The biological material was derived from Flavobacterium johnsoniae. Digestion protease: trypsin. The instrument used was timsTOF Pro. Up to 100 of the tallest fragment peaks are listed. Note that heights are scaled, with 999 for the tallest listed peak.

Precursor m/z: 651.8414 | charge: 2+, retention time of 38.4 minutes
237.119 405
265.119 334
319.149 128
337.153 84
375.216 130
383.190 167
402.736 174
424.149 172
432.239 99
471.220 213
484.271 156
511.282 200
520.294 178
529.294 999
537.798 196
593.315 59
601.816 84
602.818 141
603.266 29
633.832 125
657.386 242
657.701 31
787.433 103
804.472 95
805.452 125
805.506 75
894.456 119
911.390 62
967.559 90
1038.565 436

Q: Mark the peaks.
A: 529.29 y5, 1038.57 y9, 237.12 a2, 265.12 b2, 657.39 y6, 511.28 y5-H2O, 402.74 y7^2, 484.27 y8^2, 375.22 y3, 787.43 y7-NH3, 432.24 y4, 804.47 y7

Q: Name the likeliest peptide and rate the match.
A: TYAYFKPGIDK
Chance of being right: 99%

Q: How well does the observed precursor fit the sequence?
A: The calculated m/z comes out at 651.8401, for an error of +2.0 ppm.

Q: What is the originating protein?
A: DUF4136 domain-containing protein (SAMN05444388_11386, A0A1M6S526), residues 38 to 48.

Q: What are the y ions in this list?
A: y3, y4, y5, y6, y7, y8 and y9.